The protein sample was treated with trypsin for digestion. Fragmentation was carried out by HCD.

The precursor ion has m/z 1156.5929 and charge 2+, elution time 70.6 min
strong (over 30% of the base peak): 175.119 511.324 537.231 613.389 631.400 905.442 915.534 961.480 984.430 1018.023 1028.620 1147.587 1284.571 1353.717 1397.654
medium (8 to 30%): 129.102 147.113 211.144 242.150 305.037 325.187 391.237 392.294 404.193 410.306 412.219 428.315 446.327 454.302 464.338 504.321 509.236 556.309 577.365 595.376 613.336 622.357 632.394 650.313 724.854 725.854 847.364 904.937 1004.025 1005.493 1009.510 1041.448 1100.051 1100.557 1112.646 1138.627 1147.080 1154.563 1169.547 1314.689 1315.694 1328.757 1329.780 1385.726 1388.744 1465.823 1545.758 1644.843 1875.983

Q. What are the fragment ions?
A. y1+ at 147.11, y3+ at 391.24, y4+ at 504.32, y8+ at 915.53, y9+ at 1028.62, y12+ at 1328.76, y13+ at 1465.82, y20++ at 1100.05, b2+ at 211.14, b8+ at 847.36, b9+ at 984.43, b10+ at 1041.45, b11+ at 1169.55, b12+ at 1284.57, b13+ at 1397.65, b17++ at 904.94, b18++ at 961.48, b19++ at 1018.02, y1-H2O+ at 129.10, b19-NH3++ at 1009.51, p-H2O++ at 1147.59, int(PSVQ) at 412.22, int(VQLL) at 454.30, b17++ M+1 at 905.44, y20++ M+1 at 1100.56

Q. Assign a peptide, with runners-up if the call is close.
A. LPMASSMEHGKDLPSVQLLMK
Confidence: 0.99

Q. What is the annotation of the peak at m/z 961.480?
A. m/z 961.480 = b18++; the first 18 residues (LPMASSMEHGKDLPSVQL), charge 2+.